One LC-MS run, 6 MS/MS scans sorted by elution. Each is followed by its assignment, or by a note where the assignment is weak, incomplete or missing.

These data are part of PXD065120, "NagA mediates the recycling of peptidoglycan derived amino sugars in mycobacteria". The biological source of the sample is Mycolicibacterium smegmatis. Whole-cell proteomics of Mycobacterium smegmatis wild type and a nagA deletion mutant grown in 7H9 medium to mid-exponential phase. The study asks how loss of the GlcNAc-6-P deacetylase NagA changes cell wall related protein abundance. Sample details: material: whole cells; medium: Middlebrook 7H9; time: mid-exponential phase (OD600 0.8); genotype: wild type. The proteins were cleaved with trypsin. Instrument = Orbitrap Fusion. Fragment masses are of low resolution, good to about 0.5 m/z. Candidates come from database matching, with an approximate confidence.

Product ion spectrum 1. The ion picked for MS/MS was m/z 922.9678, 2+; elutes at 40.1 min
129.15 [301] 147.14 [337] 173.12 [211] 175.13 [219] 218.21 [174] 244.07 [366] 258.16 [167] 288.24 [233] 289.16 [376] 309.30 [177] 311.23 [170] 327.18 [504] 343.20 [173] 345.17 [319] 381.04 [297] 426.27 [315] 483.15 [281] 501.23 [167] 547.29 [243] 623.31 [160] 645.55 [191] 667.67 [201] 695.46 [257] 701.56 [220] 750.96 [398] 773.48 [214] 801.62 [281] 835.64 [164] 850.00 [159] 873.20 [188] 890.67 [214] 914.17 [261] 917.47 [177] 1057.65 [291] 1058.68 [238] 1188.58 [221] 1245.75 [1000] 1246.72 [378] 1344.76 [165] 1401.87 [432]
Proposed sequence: DGATVGVGMGQVNRVDAAK, probability 99%
Mods: none
Calculated mass: 1843.9210 Da
Peak identities:
y1-H2O: 129.15
y1: 147.14
b2: 173.12
y2: 218.21
b3: 244.07
y3: 289.16
b4-H2O: 327.18
b4: 345.17
b5-H2O: 426.27
b6-H2O: 483.15
b6: 501.23
y12²⁺: 623.31
y14²⁺: 701.56
y15²⁺: 750.96
y7: 773.48
y16²⁺: 801.62
b18²⁺: 850.00
precursor-H2O²⁺: 914.17
y10: 1057.65
y10+i: 1058.68
y11: 1188.58
y12: 1245.75
y12+i: 1246.72
y13: 1344.76
y14: 1401.87

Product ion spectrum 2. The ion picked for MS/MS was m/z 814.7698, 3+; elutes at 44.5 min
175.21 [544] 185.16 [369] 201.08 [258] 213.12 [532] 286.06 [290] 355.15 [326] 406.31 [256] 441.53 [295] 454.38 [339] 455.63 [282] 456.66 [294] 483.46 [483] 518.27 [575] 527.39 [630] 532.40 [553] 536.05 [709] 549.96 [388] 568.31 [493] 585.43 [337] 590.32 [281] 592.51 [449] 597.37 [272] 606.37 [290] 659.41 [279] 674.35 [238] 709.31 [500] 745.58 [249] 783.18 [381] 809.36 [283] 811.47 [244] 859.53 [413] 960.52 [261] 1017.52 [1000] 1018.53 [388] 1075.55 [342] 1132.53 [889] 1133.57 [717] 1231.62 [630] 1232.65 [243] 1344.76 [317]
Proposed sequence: RVVVNKDSTVIVDGGGTAEAIADR, probability 99%
Mods: none
Calculated mass: 2441.2874 Da
Peak identities:
y1: 175.21
b3: 355.15
b7²⁺: 406.31
b4: 454.38
b10²⁺: 549.96
b5: 568.31
b18³⁺: 590.32
b11-H2O²⁺: 597.37
b11²⁺: 606.37
y6: 674.35
y7: 745.58
b7: 811.47
y10: 960.52
y11: 1017.52
y11+i: 1018.53
y12: 1132.53
y12+i: 1133.57
y13: 1231.62
y13+i: 1232.65
y14: 1344.76

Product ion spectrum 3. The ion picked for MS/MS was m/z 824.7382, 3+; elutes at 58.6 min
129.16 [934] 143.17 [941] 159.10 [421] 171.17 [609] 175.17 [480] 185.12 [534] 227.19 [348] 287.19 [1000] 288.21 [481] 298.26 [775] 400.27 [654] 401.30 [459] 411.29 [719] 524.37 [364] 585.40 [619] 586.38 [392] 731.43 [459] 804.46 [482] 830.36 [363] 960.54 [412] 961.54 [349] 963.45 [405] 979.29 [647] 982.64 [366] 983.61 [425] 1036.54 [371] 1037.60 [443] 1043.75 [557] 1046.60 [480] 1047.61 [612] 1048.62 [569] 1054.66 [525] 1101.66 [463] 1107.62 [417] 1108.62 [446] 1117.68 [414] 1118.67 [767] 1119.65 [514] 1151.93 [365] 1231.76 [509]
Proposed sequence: GLTDEGLGAHLFLGKGEENSGGADK, probability 60%
Peak identities:
y1-H2O: 129.16
a2: 143.17
b2: 171.17
y16²⁺: 830.36
y10: 963.45
y20²⁺: 979.29
y21²⁺: 1043.75
y23²⁺: 1151.93

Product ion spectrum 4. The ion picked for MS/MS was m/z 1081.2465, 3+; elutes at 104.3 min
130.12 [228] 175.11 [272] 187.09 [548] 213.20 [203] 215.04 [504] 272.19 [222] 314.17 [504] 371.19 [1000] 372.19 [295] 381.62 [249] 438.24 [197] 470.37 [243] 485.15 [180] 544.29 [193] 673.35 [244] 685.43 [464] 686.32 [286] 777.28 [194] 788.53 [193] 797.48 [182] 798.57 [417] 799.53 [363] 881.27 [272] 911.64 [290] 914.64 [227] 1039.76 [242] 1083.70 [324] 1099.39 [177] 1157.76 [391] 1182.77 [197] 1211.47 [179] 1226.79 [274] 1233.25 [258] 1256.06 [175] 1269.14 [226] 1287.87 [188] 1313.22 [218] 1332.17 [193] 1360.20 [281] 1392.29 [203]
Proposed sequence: DVVFGTAVSGRPVDLAGADSM[Oxidation]VGLLINTVPVR, probability 90%
Mods: oxidation on M21
Calculated mass: 3240.7176 Da
Peak identities:
y1: 175.11
a2: 187.09
b2: 215.04
b3: 314.17
y3: 371.19
y3+i: 372.19
y4: 470.37
y6: 685.43
y7: 798.57
y8: 911.64
b19²⁺: 914.64

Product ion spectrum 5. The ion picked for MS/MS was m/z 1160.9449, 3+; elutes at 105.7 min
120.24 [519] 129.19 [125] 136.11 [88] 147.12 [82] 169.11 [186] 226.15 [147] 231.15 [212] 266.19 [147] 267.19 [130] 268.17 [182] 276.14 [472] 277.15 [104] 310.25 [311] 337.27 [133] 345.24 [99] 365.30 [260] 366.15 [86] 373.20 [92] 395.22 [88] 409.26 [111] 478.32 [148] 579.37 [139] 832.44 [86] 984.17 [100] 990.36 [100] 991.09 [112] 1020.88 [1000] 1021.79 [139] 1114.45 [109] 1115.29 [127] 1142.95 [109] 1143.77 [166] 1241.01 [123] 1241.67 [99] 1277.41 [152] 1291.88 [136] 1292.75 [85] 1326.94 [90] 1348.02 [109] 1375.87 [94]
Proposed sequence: GAFFPPAVLTGVTEDNPVYRQELFGPVAVVYK, probability 90%
Mods: none
Calculated mass: 3479.8129 Da
Peak identities:
immonium F: 120.24
b2 or y1-H2O: 129.19
immonium Y: 136.11
y1: 147.12
b3: 276.14
y2: 310.25
a4: 395.22
y3: 409.26
y5: 579.37
y8: 832.44
y17²⁺: 990.36
y22²⁺: 1241.01
y24²⁺: 1348.02

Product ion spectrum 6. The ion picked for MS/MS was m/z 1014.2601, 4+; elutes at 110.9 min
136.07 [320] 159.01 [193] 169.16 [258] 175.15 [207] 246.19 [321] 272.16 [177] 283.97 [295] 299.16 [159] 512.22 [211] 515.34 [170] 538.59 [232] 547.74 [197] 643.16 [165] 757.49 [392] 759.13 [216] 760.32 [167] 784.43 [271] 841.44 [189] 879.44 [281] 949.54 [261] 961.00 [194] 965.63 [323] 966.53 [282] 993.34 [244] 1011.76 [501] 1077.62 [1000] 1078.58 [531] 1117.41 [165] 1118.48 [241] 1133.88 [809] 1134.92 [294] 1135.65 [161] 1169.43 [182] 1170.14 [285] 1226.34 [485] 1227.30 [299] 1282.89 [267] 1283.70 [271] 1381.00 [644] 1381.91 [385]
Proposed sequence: NREDEDSFTISPVINAIMTASTITELTQQFEQLRR, probability 90%
Mods: none
Calculated mass: 4053.0113 Da
Peak identities:
b2²⁺: 136.07
y1: 175.15
b4: 515.34
b9²⁺: 547.74
b6: 759.13
y16²⁺: 961.00
b8: 993.34
y17²⁺: 1011.76
y19²⁺: 1133.88
y20²⁺: 1169.43
y21²⁺: 1226.34
y22²⁺: 1282.89
y24²⁺: 1381.00